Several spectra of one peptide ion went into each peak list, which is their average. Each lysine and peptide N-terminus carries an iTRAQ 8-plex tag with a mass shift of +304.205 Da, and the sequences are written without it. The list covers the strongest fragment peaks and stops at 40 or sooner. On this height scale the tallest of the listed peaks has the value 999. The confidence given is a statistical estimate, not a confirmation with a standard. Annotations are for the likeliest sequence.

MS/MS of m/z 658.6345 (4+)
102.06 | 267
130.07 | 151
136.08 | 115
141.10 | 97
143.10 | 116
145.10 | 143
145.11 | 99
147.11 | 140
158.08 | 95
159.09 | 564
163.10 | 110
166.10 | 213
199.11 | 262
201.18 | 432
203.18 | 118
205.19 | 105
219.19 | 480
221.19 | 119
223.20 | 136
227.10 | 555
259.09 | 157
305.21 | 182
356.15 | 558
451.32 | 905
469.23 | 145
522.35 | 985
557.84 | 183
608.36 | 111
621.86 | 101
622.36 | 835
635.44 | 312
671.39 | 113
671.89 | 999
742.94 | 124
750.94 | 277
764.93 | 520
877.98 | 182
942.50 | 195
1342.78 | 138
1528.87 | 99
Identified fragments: 451.32 [y1 +K], 522.35 [y2 +A], 635.44 [y3 +L], 557.84 [b4²⁺], 622.36 [b5²⁺ +E], 1342.78 [b6 +V], 671.89 [b6²⁺], 1528.87 [b7 +W], 764.93 [b7²⁺], 877.98 [b9²⁺ +PE], 942.50 [b10²⁺ +E], 199.11 [int(PE-CO)], 227.10 [int(PE)], 259.09 [int(EE)], 356.15 [int(PEE)], 469.23 [int(PEEL)], 102.06 [immonium E], 159.09 [immonium W], 305.21 [whole tag]
Putative peptide: FKTEEVWPEELLAK
Est. probability: 0.99
Alternative assignments: none found
PTMs: only the fixed ones; Chemical formula: C102[13C]21H195N26[15N]3O33; Explained intensity: 70%; Backbone bonds with an ion: 9 of 13; Order not fixed by the main ion series: F1-E4, P8-E9

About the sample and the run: Sample species: Escherichia coli. Precursor fragmentation: HCD.